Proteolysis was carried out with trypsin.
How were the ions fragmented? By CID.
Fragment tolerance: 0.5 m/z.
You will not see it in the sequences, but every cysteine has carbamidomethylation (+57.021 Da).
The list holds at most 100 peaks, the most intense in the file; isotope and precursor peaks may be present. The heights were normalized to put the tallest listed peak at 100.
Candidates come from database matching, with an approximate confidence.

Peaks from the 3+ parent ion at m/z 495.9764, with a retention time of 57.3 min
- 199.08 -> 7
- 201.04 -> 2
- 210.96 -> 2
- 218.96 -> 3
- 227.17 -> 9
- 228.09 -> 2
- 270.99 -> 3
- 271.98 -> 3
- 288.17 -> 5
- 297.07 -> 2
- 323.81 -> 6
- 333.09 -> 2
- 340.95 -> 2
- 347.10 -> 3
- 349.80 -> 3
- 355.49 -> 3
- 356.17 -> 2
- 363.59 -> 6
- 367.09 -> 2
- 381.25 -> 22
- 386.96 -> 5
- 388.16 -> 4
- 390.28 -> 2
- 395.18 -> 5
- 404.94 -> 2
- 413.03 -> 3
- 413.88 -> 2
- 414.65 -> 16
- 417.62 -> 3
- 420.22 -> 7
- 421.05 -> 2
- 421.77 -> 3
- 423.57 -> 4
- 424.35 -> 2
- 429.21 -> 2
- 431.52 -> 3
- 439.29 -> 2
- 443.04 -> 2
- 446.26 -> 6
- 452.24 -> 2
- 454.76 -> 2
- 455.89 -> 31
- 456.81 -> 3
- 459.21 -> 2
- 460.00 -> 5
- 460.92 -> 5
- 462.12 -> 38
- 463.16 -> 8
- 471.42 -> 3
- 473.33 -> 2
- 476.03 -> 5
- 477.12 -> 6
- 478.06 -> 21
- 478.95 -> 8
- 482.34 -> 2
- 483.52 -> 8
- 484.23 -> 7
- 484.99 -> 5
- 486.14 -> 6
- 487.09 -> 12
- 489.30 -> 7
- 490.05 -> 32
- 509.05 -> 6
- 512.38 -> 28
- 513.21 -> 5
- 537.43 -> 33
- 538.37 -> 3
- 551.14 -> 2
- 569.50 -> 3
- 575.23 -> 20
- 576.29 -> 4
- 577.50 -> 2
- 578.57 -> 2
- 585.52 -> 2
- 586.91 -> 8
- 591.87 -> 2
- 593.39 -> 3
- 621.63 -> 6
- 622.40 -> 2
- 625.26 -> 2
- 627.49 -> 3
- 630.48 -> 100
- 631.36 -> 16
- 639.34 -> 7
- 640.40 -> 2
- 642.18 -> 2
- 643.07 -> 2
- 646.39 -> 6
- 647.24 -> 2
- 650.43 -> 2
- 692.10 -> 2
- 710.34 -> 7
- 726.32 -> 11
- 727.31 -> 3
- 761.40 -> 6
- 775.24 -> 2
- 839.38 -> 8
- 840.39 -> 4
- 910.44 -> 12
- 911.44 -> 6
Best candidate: LLSVGVKPVFLTGR
Chance of being right: 99%
PTMs: none | Chemical formula: C70H120N18O17 | Theoretical neutral mass: 1484.9079 Da | Error: -0.3 ppm | Bonds covered: 4 of 13 | Observed mass: 1484.907 Da
Peak assignments: 227.17 b2, 446.26 y4, 490.05 parent-H2O+++, 537.43 y10++, 575.23 y5-H2O, 593.39 y5, 630.48 y12++